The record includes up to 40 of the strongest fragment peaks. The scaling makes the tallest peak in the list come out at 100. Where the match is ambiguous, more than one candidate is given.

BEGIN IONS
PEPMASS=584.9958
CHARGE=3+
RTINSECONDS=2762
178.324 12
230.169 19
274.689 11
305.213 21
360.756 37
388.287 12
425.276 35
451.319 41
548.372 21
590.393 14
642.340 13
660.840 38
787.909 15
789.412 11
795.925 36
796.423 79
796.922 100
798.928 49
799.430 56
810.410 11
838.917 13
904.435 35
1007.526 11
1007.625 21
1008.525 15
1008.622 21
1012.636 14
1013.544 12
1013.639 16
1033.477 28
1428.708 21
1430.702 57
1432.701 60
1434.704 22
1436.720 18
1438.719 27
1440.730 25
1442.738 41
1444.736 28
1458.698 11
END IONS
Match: [+304.2071]-SYSFDEIRK[+304.2071] [secure, 99%]
Mods: a TMTpro tag on the N-terminus and a TMTpro tag on K9
Calculated monoisotopic mass: 1751.9703 Da
Source protein: Nicotinamide phosphoribosyltransferase (NAMPT, P43490)
Residues: 470-478
Taxon: Homo sapiens
Measured neutral mass: 1751.966 Da
Peaks accounted for:
| m/z | ion |
|---|---|
| 305.213 | tag ion |
| 360.756 | y3 2+ |
| 425.276 | y4 2+ |
| 451.319 | y1 |
| 590.393 | y2-NH3 |
| 642.340 | b3 |
| 789.412 | b4 |
| 904.435 | b5 |
| 1033.477 | b6 |

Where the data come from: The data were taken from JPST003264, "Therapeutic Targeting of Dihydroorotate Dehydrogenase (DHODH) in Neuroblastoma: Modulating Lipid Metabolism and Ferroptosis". The sample under study is from Homo sapiens. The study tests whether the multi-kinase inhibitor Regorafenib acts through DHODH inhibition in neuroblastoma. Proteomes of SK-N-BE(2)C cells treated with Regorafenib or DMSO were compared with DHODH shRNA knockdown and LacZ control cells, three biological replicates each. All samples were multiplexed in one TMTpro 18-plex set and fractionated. The sample: strain: SK-N-BE(2)C; material: cells; medium: DMEM with 10% fetal bovine serum; mixed conditions: Regorafenib vs DMSO vehicle, DHODH shRNA knockdown vs LacZ control; fraction: fraction 7. Proteins were digested with trypsin. Which instrument and fragmentation? Orbitrap Fusion Lumos and HCD.